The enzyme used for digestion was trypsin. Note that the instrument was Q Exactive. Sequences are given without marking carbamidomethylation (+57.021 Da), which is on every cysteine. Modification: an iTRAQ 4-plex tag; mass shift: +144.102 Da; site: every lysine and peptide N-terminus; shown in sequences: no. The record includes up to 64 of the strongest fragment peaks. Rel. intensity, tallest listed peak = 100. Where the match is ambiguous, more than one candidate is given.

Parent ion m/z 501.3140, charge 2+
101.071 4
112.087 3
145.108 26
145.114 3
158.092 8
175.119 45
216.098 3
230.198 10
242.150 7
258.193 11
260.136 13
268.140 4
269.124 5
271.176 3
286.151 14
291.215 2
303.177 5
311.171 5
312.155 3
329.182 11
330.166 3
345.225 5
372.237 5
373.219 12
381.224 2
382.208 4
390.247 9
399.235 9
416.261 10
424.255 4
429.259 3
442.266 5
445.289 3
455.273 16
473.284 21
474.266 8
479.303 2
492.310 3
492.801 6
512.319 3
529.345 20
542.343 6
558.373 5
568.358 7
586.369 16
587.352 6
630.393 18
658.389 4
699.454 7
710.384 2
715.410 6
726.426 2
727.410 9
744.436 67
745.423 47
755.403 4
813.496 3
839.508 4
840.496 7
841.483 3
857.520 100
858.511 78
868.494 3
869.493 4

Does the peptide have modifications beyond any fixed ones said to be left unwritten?
No, none to report.

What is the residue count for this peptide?
The peptide has 7 residues.

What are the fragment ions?
175.119 (y1); 303.177 (y2); 416.261 (y3); 529.345 (y4); 630.393 (y5); 744.436 (y6); 258.193 (b1); 372.237 (b2); 473.284 (b3); 586.369 (b4); 699.454 (b5); 158.092 (y1-17); 286.151 (y2-17); 399.235 (y3-17); 512.319 (y4-17); 726.426 (y6-18); 727.410 (y6-17); 455.273 (b3-18); 568.358 (b4-18); 230.198 (a1); 445.289 (a3); 558.373 (a4); 492.310 (p-18(2+)); 492.801 (p-17(2+)); 216.098 (internal NT); 242.150 (internal LQ); 311.171 (internal NTL-18); 329.182 (internal NTL); 442.266 (internal NTLL); 101.071 (immonium Q); 112.087 (immonium R-17); 145.108 (whole tag)

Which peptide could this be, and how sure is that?
LNTLLQR
ID confidence: 0.99

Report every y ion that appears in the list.
y1, y2, y3, y4, y5 and y6.

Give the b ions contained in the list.
b1, b2, b3, b4 and b5.

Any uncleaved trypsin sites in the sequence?
No, none.

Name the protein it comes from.
Heterogeneous nuclear ribonucleoprotein U (Hnrnpu, Q8VEK3), residues 528 to 534.